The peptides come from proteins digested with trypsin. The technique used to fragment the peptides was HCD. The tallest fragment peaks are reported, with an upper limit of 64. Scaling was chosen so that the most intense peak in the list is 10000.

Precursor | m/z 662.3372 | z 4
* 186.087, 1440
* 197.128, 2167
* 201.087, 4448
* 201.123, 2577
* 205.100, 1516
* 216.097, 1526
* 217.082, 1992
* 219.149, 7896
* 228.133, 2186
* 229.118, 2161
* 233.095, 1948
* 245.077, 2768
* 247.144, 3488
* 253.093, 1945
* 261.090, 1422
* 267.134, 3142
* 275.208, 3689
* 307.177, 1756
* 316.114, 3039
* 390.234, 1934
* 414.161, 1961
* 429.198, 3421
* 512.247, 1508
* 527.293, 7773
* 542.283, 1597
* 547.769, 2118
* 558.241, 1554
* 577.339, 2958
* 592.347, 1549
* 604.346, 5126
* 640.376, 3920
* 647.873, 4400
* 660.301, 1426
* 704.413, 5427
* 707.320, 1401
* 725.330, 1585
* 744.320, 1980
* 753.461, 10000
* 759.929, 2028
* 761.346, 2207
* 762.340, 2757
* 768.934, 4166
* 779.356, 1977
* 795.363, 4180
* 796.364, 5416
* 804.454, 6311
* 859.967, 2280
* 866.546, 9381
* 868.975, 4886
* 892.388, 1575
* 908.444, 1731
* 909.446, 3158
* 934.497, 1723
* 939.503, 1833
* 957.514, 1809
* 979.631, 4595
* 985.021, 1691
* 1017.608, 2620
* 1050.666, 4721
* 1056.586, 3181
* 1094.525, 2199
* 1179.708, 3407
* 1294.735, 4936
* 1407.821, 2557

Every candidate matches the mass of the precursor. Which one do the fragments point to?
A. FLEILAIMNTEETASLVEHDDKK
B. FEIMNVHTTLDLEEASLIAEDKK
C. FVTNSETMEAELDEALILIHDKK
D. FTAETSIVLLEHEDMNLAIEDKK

Best fit: C

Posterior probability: 99%
Peak annotations: y2 at 275.208; y3 at 390.234; y4 at 527.293; y5 at 640.376; y6 at 753.461; y7 at 866.546; y8 at 979.631; y9 at 1050.666; y10 at 1179.708; y11 at 1294.735; y11(2+) at 647.873; y12 at 1407.821; y12(2+) at 704.413; y13(2+) at 768.934; y14(2+) at 804.454; y15(2+) at 868.975; y16(2+) at 934.497; y17(2+) at 985.021; b2 at 247.144; b7 at 779.356; y13-H2O(2+) at 759.929; y15-H2O(2+) at 859.967; b6-H2O at 660.301; b7-H2O at 761.346; b8-H2O at 892.388; a2 at 219.149; internal EA at 201.087; internal VT at 201.123; internal TM-CO at 205.100; internal TN at 216.097; internal SE at 217.082; internal LD at 229.118; internal TM at 233.095; internal DE at 245.077; internal HD at 253.093; internal ME at 261.090; internal DEA at 316.114; internal AELD at 429.198